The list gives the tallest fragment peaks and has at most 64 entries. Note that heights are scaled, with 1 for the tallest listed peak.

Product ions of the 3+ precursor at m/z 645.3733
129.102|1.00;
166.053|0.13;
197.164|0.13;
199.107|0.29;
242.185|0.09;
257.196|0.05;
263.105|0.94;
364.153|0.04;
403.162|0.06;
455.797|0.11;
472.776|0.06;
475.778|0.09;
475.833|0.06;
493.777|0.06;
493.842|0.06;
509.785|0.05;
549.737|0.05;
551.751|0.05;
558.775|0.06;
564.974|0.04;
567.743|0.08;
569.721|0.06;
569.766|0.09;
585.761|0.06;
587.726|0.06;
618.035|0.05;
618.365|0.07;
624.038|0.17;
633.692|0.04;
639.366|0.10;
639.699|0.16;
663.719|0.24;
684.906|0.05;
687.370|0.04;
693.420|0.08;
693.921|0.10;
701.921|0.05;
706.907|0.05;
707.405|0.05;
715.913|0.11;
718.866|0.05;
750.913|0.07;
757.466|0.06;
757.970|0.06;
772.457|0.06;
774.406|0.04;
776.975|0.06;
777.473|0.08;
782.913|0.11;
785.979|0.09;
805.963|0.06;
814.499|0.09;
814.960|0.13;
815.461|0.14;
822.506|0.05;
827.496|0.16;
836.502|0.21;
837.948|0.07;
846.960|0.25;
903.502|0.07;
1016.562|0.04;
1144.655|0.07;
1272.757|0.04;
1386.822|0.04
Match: KIKKYRLQQAQKGTPM(+15.99) (prob. 99%)
Modifications: oxidation on M16
Molecular formula: C85H148N26O23S
Monoisotopic mass: 1933.0931 Da
Protein: Intercellular adhesion molecule 1 (ICAM1, P05362)
Order taken from the database: Y5-Q11
Fragment assignments:
166.053  y1
199.107  y2-CH4SO
242.185  b2
257.196  internal KK
263.105  y2
364.153  y3
403.162  y4-H2O
564.974  y14(3+)
624.038  precursor-CH4SO(3+)
639.366  precursor-H2O(3+)
639.699  precursor-NH3(3+)
684.906  b11-NH3(2+)
693.420  b11(2+)
693.921  b11(2+) iso1
718.866  y12(2+)
750.913  y13-CH4SO(2+)
757.466  b12(2+)
757.970  b12(2+) iso1
774.406  y13-NH3(2+)
776.975  b13-H2O(2+)
777.473  b13-H2O(2+) iso1
782.913  y13(2+)
785.979  b13(2+)
814.960  y14-CH4SO(2+)
815.461  y14-CH4SO(2+) iso1
827.496  b14-H2O(2+)
836.502  b14(2+)
837.948  y14-H2O(2+)
846.960  y14(2+)
903.502  y15(2+)

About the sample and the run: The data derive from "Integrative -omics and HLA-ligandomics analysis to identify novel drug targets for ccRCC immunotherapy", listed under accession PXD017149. The sample analysed here came from Homo sapiens. Conditions of this sample: material: tumor tissue; clinical group: clear cell renal cell carcinoma; extract: HLA class II peptides (Tü39 and L243 immunoprecipitation). The peptides were measured without protease digestion. Acquisition details: instrument LTQ Orbitrap, fragmentation HCD.